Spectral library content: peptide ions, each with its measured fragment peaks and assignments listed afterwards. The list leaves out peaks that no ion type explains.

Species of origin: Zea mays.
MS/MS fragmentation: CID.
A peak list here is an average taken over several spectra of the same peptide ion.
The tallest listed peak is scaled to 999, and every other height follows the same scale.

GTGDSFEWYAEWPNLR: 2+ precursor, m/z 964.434
(400.1404 98) "b5-18",(418.1548 89) "b5",(499.2898 999) "y4",(547.2112 92) "b6-18",(565.2126 109) "b6",(676.2459 208) "b7-18"
(685.3699 593) "y5",(694.2612 244) "b7",(814.4080 418) "y6",(862.3218 163) "b8-18",(880.3351 289) "b8",(885.4462 538) "y7"
(955.9165 123) "parent-17^2+",(956.4159 175) "parent-17^2+ isotope",(1043.3993 202) "b9",(1048.5103 348) "y8",(1114.4281 83) "b10",(1215.4897 36) "a11"
(1225.4742 70) "b11-18",(1234.5873 167) "y9",(1243.4636 96) "b11",(1363.6278 94) "y10",(1429.5587 80) "b12"
Match confidence: 0.99

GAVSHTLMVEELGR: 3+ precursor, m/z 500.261
(232.1371 101) "y2",(345.2153 266) "y3",(452.2133 69) "b5",(474.2561 324) "y4",(535.2551 119) "b6-18",(553.2646 165) "b6"
(585.2892 247) "y5-18",(603.3002 999) "y5",(636.3097 77) "y11^2+",(648.3361 319) "b7-18",(649.3298 122) "b7-18 isotope",(666.3464 618) "b7"
(685.8504 86) "y12^2+",(702.3664 469) "y6",(797.3852 631) "b8",(833.4041 200) "y7",(896.4512 169) "b9",(946.4875 123) "y8"
(1047.5375 103) "y9"
Match confidence: 0.99